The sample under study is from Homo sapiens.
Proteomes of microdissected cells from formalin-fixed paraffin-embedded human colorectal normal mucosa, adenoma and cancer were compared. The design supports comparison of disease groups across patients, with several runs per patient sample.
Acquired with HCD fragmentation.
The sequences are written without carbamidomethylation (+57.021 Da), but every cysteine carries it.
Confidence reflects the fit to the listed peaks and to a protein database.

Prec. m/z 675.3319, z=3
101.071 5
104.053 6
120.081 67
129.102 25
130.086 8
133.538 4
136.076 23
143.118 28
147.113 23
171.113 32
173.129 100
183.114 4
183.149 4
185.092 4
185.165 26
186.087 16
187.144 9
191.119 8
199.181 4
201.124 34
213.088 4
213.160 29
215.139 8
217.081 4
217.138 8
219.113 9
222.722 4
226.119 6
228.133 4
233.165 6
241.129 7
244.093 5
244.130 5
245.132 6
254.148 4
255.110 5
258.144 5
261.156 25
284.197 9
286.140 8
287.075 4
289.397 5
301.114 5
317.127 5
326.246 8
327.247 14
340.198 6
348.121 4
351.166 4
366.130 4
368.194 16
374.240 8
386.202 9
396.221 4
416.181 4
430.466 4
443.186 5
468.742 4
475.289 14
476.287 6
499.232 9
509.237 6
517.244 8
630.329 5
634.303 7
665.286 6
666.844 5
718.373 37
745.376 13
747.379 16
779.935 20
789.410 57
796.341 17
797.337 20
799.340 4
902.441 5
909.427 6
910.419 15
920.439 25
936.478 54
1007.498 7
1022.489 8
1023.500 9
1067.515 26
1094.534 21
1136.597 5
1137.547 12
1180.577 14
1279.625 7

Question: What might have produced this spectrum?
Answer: SLGGAMIDGQSAFANETLNK (99%)

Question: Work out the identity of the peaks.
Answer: 147.113 y1; 261.156 y2; 374.240 y3; 475.289 y4; 718.373 y6; 789.410 y7; 936.478 y8; 468.742 y8++; 1094.534 y10; 1279.625 y12; 201.124 b2; 258.144 b3; 386.202 b5; 517.244 b6; 630.329 b7; 129.102 y1-H2O; 130.086 y1-NH3; 244.130 y2-NH3; 745.376 y14-H2O++; 183.114 b2-H2O; 368.194 b5-H2O; 499.232 b6-H2O; 173.129 a2; 143.118 int(LG-CO); 171.113 int(LG); 186.087 int(GQ); 187.144 int(TL-CO); 191.119 int(AF-CO); 215.139 int(TL); 217.138 int(MI-CO); 219.113 int(AF); 228.133 int(LN); 244.093 int(NE); 245.132 int(MI); 286.140 int(IDG); 301.114 int(DGQ); 317.127 int(GGAM); 416.181 int(ANET); 101.071 imm(Q); 104.053 imm(M); 120.081 imm(F)

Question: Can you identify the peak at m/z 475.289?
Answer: The peak at m/z 475.289 belongs to y4, i.e. the last 4 residues (TLNK), charge 1+.

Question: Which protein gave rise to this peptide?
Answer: YTH domain-containing family protein 2 (YTHDF2, Q9Y5A9), residues 159 to 178.

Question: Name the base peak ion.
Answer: m/z 173.129 represents a2, namely the first 2 residues (SL), charge 1+, minus CO.

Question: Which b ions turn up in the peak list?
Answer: b2, b3, b5, b6 and b7.